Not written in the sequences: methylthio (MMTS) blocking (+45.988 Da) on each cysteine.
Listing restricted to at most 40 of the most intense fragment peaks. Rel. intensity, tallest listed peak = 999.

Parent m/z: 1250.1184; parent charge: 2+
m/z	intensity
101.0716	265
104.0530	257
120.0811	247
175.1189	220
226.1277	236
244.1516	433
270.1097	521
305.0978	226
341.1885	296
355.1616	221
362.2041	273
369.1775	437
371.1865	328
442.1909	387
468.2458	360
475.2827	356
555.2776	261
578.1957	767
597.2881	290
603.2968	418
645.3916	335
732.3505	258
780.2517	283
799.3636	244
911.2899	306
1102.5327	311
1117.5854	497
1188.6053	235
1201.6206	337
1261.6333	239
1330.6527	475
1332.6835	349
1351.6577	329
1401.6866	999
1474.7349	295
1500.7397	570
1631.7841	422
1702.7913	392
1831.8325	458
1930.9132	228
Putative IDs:
  LSPGDVVEAMVAEVEQLWWQGR (90%)
Modifications: none; Chemical formula: C112H171N29O34S; Matched intensity: 38%; Backbone bonds with an ion: 11 of 21; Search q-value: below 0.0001; Source protein: Vav guanine nucleotide exchange factor 1 (LOC107050724, A0A8V0XJF3); Residues: 607-628; Organism: Gallus gallus; Observed mass: 2498.222 Da; Order not fixed by the main ion series: L1-V6, E15-L17, W18-G21
What each peak is: 175.1189 is y1+, 732.3505 is y5+, 1102.5327 is y8+, 1201.6206 is y9+, 1330.6527 is y10+, 1401.6866 is y11+, 1500.7397 is y12+, 1631.7841 is y13+, 1702.7913 is y14+, 1831.8325 is y15+, 1930.9132 is y16+, 371.1865 is int EQL, 101.0716 is immonium Q, 104.0530 is immonium M

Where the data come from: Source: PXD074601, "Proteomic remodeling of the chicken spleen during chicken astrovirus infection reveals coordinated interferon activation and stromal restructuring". The sample derives from Gallus gallus. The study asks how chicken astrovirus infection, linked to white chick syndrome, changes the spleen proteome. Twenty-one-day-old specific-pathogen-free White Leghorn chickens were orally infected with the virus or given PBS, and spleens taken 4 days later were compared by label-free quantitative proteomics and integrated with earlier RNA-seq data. Sample conditions: strain: specific-pathogen-free White Leghorn; material: spleen; time: 4 days post-infection. Digested with trypsin. Analysis was carried out on Q Exactive.